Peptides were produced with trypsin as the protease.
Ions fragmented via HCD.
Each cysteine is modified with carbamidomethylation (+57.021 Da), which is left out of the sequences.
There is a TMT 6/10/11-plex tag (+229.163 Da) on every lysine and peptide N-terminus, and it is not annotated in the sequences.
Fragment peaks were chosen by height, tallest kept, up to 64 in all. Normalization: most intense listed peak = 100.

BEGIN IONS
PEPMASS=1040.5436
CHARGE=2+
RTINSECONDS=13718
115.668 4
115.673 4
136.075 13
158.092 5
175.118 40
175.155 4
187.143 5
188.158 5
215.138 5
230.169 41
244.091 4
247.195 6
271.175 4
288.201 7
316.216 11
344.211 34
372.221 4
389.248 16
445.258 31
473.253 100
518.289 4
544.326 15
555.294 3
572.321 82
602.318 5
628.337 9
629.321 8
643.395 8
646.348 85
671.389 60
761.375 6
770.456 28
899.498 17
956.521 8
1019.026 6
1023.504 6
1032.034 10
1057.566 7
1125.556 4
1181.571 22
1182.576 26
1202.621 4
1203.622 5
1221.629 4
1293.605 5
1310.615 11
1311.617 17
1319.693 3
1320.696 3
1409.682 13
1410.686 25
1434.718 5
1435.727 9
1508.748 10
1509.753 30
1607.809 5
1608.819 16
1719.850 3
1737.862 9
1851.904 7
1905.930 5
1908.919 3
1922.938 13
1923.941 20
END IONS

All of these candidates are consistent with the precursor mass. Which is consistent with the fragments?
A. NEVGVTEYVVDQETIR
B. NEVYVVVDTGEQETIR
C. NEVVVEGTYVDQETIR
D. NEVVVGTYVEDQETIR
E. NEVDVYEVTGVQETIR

Which one? C, NEVVVEGTYVDQETIR. Looking at matched b and y ions, we get 14 for A, 12 for B, 22 for C, 18 for D and 12 for E.

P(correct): 99%
Fragment annotation: 136.075 -> Y immonium | 158.092 -> y1-NH3 | 175.118 -> y1 | 187.143 -> internal TI-CO | 215.138 -> internal TI | 230.169 -> tag ion | 244.091 -> internal DQ | 271.175 -> y2-NH3 | 288.201 -> y2 | 316.216 -> a1 | 344.211 -> b1 | 372.221 -> y3-NH3 | 389.248 -> y3 | 445.258 -> a2 | 473.253 -> b2 | 518.289 -> y4 | 544.326 -> a3 | 555.294 -> b3-NH3 | 572.321 -> b3 | 628.337 -> y5-H2O | 629.321 -> y5-NH3 | 643.395 -> a4 | 646.348 -> y5 | 671.389 -> b4 | 761.375 -> y6 | 770.456 -> b5 | 899.498 -> b6 | 956.521 -> b7 | 1023.504 -> y8 | 1057.566 -> b8 | 1181.571 -> y10 | 1182.576 -> y10+i | 1202.621 -> b9-H2O | 1203.622 -> b9-H2O+i | 1310.615 -> y11 | 1311.617 -> y11+i | 1319.693 -> b10 | 1320.696 -> b10+i | 1409.682 -> y12 | 1434.718 -> b11 | 1508.748 -> y13 | 1607.809 -> y14